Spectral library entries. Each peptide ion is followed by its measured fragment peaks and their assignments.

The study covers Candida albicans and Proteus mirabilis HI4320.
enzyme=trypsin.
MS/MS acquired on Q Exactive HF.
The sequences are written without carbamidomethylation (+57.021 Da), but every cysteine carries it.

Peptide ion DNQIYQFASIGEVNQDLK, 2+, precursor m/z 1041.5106
ion 120.081: 5 = imm(F)
ion 129.102: 19 = y1-H2O
ion 130.086: 9 = y1-NH3
ion 136.076: 30 = imm(Y)
ion 147.113: 18 = y1
ion 175.118: 7
ion 185.055: 4
ion 186.684: 5
ion 197.128: 10
ion 201.123: 8 = internal SI
ion 202.081: 5 = a2
ion 212.066: 8 = b2-H2O
ion 213.051: 8 = b2-NH3
ion 214.118: 6 = internal VN
ion 214.155: 9 = internal QI-CO
ion 215.138: 7
ion 218.715: 7
ion 226.082: 13
ion 229.118: 5 = internal EV
ion 230.077: 35 = b2
ion 242.149: 7 = internal QI
ion 243.108: 16 = internal NQ
ion 244.091: 8 = internal QD
ion 247.103: 25
ion 260.197: 17 = y2
ion 276.135: 6 = internal QF
ion 292.130: 15 = internal YQ
ion 302.839: 6
ion 313.106: 4
ion 323.097: 17
ion 330.140: 8 = a3
ion 340.123: 9 = b3-H2O
ion 341.108: 31 = b3-NH3
ion 358.135: 100 = b3
ion 375.222: 8 = y3
ion 403.108: 8
ion 409.171: 8
ion 426.199: 12
ion 439.203: 6
ion 454.191: 7 = b4-NH3
ion 457.205: 7 = internal VNQD
ion 471.219: 33 = b4
ion 472.213: 5
ion 485.272: 5 = y4-H2O
ion 486.261: 12 = y4-NH3
ion 503.283: 9 = y4
ion 511.285: 5
ion 540.239: 6
ion 550.148: 7
ion 600.300: 10 = y5-NH3
ion 617.326: 32 = y5
ion 643.260: 7
ion 716.389: 18 = y6
ion 902.458: 40 = y8
ion 1015.535: 10 = y9
ion 1102.569: 16 = y10
ion 1173.598: 18 = y11
ion 1320.677: 11 = y12
ion 1321.661: 9
ion 1431.699: 7 = y13-NH3
ion 1611.817: 8 = y14
ion 2120.939: 5
Certainty: confident

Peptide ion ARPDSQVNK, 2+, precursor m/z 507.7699
ion 129.102: 100 = y1-H2O
ion 130.087: 35 = y1-NH3
ion 136.062: 4
ion 138.066: 4
ion 147.113: 38 = y1
ion 152.057: 8
ion 157.097: 5
ion 169.098: 6
ion 169.134: 4
ion 175.120: 11
ion 184.109: 6
ion 185.092: 4 = internal PD-CO
ion 197.107: 4
ion 197.129: 5
ion 209.092: 24
ion 211.119: 51 = b2-NH3
ion 213.088: 9 = internal PD
ion 216.099: 5 = internal SQ
ion 216.458: 7
ion 226.119: 42
ion 226.142: 4
ion 228.147: 27 = b2
ion 230.151: 9
ion 233.133: 11
ion 243.145: 5 = y2-H2O
ion 244.129: 25 = y2-NH3
ion 248.162: 16
ion 261.127: 9
ion 261.156: 30 = y2
ion 294.149: 5
ion 298.175: 5
ion 300.119: 8 = internal PDS
ion 304.161: 5
ion 317.146: 5
ion 360.225: 4 = y3
ion 362.180: 10
ion 379.209: 27
ion 410.171: 6
ion 428.180: 13 = internal PDSQ
ion 440.226: 55 = b4
ion 442.919: 3
ion 443.281: 4
ion 444.283: 36
ion 490.275: 12
ion 499.259: 8 = precursor-NH3^2+
ion 510.233: 3 = b5-NH3
ion 526.273: 7
ion 527.257: 30 = b5
ion 544.283: 32
ion 575.321: 5 = y5
ion 627.320: 30 = a6
ion 638.297: 5 = b6-NH3
ion 655.316: 83 = b6
ion 709.363: 4
ion 726.389: 58 = a7
ion 754.383: 19 = b7
ion 764.308: 6
ion 771.397: 5
ion 787.392: 8 = y7
ion 797.432: 4
ion 840.429: 6 = a8
ion 868.428: 11 = b8
ion 869.415: 21
ion 870.405: 3
Certainty: confident

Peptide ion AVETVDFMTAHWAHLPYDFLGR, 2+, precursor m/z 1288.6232
ion 120.081: 8 = imm(F)
ion 143.118: 20 = a2
ion 158.092: 5 = y1-NH3
ion 171.113: 29 = b2
ion 175.119: 21 = y1
ion 209.103: 5 = internal AH
ion 213.087: 12 = internal ET-H2O
ion 231.097: 5 = internal ET
ion 232.140: 12 = y2
ion 261.160: 4 = internal FL
ion 263.102: 5 = internal DF
ion 296.151: 5 = internal HW-CO
ion 300.156: 13 = b3
ion 310.151: 5 = internal TAH
ion 312.154: 10 = internal VET-H2O
ion 316.151: 6 = internal TVD
ion 324.145: 5 = internal HW
ion 330.168: 4 = internal VET
ion 345.223: 5 = y3
ion 376.151: 8 = internal PYD
ion 383.193: 23 = b4-H2O
ion 395.182: 10 = internal AHW
ion 401.202: 17 = b4
ion 427.182: 6
ion 445.191: 10 = internal ETVD
ion 482.261: 13 = b5-H2O
ion 492.294: 88 = y4
ion 508.267: 5 = internal WAHL
ion 523.218: 6 = internal PYDF
ion 597.286: 6 = b6-H2O
ion 607.322: 6 = y5
ion 615.301: 12 = b6
ion 636.306: 5 = internal PYDFL
ion 645.314: 9
ion 717.358: 4
ion 744.355: 5 = b7-H2O
ion 762.370: 5 = b7
ion 774.344: 5
ion 807.399: 4
ion 817.405: 5
ion 850.415: 4 = y7-NH3
ion 867.436: 100 = y7
ion 980.519: 29 = y8
ion 1117.579: 26 = y9
ion 1174.561: 5 = a11
ion 1188.616: 35 = y10
ion 1202.563: 10 = b11
ion 1203.546: 7
ion 1283.685: 8
ion 1374.694: 30 = y11
ion 1388.619: 6 = b12
ion 1459.657: 7 = b13
ion 1511.762: 20 = y12
ion 1513.731: 5
ion 1568.729: 4 = a14
ion 1582.778: 9 = y13
ion 1584.805: 4
ion 1596.722: 9 = b14
ion 1597.698: 5
ion 1683.828: 12 = y14
ion 1709.785: 4 = b15
ion 1814.866: 5 = y15
ion 1962.934: 4
ion 2076.947: 6 = y17
Certainty: confident

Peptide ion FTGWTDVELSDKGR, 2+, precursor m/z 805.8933
ion 120.081: 90 = imm(F)
ion 129.102: 21
ion 130.065: 21
ion 130.086: 8
ion 132.081: 22
ion 136.064: 9
ion 136.076: 20
ion 152.613: 8
ion 159.078: 11 = internal TG
ion 159.092: 100 = imm(W)
ion 175.118: 27 = y1
ion 175.617: 8
ion 176.107: 57
ion 187.087: 12
ion 188.836: 8
ion 216.112: 31 = internal GW-CO
ion 216.180: 26
ion 221.127: 38 = a2
ion 228.759: 10
ion 231.113: 28 = b2-H2O
ion 244.107: 25 = internal GW
ion 249.123: 21 = b2
ion 250.092: 9
ion 288.134: 36 = b3-H2O
ion 302.815: 32
ion 306.144: 9 = b3
ion 345.155: 10 = internal TGW
ion 360.233: 87 = y3
ion 446.211: 14
ion 460.178: 9
ion 464.229: 16
ion 562.294: 28 = y5
ion 633.102: 9
ion 658.341: 9
ion 675.380: 39 = y6
ion 787.407: 10
ion 903.499: 56
ion 1018.513: 43 = y9
ion 1119.562: 61 = y10
ion 1362.659: 22 = y12
Certainty: confident

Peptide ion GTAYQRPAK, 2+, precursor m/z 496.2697
ion 129.102: 100 = y1-H2O
ion 130.086: 30 = y1-NH3
ion 131.081: 30 = a2
ion 136.075: 87 = imm(Y)
ion 141.066: 70 = b2-H2O
ion 143.116: 20
ion 147.113: 47 = y1
ion 149.899: 20
ion 159.076: 22 = b2
ion 187.108: 25
ion 200.323: 18
ion 207.113: 45
ion 212.102: 53 = b3-H2O
ion 216.110: 24
ion 216.130: 31
ion 285.168: 20 = internal QR
ion 302.794: 43
ion 315.201: 20 = y3
ion 374.443: 18
ion 452.963: 24
ion 599.366: 37 = y5
ion 761.306: 23
ion 762.420: 47 = y6
ion 833.467: 23 = y7
ion 834.461: 42
Certainty: confident